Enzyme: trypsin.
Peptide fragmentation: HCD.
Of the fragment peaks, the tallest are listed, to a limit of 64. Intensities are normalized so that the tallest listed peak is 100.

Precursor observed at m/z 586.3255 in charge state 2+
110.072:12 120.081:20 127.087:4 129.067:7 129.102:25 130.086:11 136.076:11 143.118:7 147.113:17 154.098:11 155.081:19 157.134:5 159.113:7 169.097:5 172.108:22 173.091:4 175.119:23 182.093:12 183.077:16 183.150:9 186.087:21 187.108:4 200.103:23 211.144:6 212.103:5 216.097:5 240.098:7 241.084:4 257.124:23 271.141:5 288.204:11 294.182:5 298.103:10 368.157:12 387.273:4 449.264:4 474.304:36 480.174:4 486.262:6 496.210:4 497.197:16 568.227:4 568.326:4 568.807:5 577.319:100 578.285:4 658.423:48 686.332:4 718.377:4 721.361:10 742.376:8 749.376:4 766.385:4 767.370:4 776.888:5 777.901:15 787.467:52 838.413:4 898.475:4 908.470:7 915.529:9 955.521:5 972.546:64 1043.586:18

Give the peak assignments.
y_1+ +R 175.12 | y_2+ +L 288.20 | y_3+ +V 387.27 | y_4+ +S 474.30 | y_6+ +AL 658.42 | y_7+ +E 787.47 | y_8+ +Q 915.53 | y_9+ +G 972.55 | y_10+ +A 1043.59 | b_2+ +QA 200.10 | b_3+ +G 257.12 | y_8-H2O++ 449.26 | y_9-NH3+ 955.52 | b_2-H2O+ 182.09 | b_2-NH3+ 183.08 | b_3-NH3+ 240.10 | b_4-NH3+ 368.16 | b_5-H2O+ 496.21 | b_5-NH3+ 497.20 | b_8-H2O+ 767.37 | a_2+ 172.11 | parent-H2O++ 577.32 | int. AG 129.07 | int. SV-CO 159.11 | int. SV-H2O 169.10 | int. GQ 186.09 | int. SV 187.11

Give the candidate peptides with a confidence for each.
QAGQEALSVLR (confident)